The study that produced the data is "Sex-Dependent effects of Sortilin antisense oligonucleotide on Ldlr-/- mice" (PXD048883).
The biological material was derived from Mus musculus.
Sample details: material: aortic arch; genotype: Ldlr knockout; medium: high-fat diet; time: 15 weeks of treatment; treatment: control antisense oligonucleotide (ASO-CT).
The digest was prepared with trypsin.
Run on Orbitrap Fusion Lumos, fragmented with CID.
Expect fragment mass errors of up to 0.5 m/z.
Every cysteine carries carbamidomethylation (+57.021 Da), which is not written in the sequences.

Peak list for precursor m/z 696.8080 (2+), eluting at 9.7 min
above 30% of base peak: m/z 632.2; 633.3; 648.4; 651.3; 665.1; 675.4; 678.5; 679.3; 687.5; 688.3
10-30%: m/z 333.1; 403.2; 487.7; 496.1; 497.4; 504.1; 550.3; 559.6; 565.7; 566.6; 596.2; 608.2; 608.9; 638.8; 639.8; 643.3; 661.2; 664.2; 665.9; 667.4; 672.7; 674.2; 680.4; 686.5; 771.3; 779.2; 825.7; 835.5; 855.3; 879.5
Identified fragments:
| m/z | ion |
|---|---|
| 596.2 | b5-H2O |
| 632.2 | y5 |
| 633.3 | y5 isotope |
| 687.5 | parent-H2O++ |
| 779.2 | y6 |
Best candidate: EQEQVM[+15.9949]EAQER 0.90
Mods: oxidation on M6
Calculated mass: 1391.5987 Da
Explained intensity: 24%
Cleavages seen: 2 of 10
Measured neutral mass: 1391.601 Da